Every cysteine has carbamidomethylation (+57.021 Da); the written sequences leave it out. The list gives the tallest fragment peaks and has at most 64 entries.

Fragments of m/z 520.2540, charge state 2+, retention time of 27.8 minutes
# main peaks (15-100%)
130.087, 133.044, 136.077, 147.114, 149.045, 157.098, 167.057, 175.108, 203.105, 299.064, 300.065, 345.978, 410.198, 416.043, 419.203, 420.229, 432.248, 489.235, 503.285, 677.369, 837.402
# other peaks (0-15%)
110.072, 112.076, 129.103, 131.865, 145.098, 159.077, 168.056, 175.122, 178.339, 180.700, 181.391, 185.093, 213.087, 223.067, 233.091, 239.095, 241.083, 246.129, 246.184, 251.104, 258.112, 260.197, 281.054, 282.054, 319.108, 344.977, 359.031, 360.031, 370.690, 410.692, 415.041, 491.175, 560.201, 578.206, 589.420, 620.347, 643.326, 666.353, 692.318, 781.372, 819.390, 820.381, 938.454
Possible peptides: {"TTCGTVCLK": "99%"}
Modifications: only the fixed ones
Molecular formula: C41H74N12O15S2
Calculated mass: 1038.4838 Da
Precursor error: +9.3 ppm
Share of listed intensity explained: 43%
Bond coverage: 7 of 8
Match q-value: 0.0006
Protein: CD151 antigen (CD151, P48509)
Residues: 9-17
Taxon: Homo sapiens
Precursor neutral mass: 1038.493 Da
Fragment annotation: y1 at 147.114; y2 at 260.197; y3 at 420.229; y5 at 620.347; y6 at 677.369; y7 at 837.402; y7^2+ at 419.203; y8 at 938.454; b2 at 203.105; y1-18 at 129.103; y1-17 at 130.087; y7-18 at 819.390; y7-17 at 820.381; y7-18^2+ at 410.198; y7-17^2+ at 410.692; b2-18 at 185.093; a2 at 175.108; int(TCG) at 319.108; C(cam) immonium at 133.044

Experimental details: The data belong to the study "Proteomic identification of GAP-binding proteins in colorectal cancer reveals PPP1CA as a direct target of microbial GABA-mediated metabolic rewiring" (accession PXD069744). The biological source of the sample is Homo sapiens. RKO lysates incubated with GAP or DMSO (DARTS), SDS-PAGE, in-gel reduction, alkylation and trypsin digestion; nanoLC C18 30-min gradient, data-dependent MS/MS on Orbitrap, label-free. Sample conditions: strain: RKO; material: cell lysate; health: colorectal cancer; treatment: glyceraldehyde 3-phosphate. The digestion used trypsin. Instrument = Orbitrap Fusion Lumos; fragmentation = HCD.